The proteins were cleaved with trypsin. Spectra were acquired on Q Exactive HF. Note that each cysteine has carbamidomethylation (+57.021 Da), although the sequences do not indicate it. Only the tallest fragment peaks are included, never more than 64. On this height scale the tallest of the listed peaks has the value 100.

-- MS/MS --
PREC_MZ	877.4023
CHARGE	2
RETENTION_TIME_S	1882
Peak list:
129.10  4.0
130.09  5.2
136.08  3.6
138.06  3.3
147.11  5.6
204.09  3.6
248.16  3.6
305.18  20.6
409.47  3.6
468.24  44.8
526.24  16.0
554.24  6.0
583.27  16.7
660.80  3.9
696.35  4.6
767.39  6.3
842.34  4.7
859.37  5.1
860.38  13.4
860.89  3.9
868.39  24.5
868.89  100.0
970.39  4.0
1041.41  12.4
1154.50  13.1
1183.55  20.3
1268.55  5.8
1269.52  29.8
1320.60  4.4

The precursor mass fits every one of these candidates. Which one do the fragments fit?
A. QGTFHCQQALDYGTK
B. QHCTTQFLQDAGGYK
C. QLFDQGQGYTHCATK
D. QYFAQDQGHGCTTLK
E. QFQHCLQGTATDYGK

Result: A, QGTFHCQQALDYGTK.

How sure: very high
Ions assigned: {"y1-H2O+": 129.10, "y1-NH3+": 130.09, "Imm-Y": 136.08, "y1+": 147.11, "y2+": 248.16, "y3+": 305.18, "y4+": 468.24, "b5-NH3+": 554.24, "y5+": 583.27, "y11++": 660.80, "y6+": 696.35, "y7+": 767.39, "b7-NH3+": 842.34, "prec-H2O++": 868.39, "prec-NH3++": 868.89, "b8-NH3+": 970.39, "b9-NH3+": 1041.41, "b10-NH3+": 1154.50, "y10+": 1183.55, "b11-H2O+": 1268.55, "b11-NH3+": 1269.52, "y11+": 1320.60}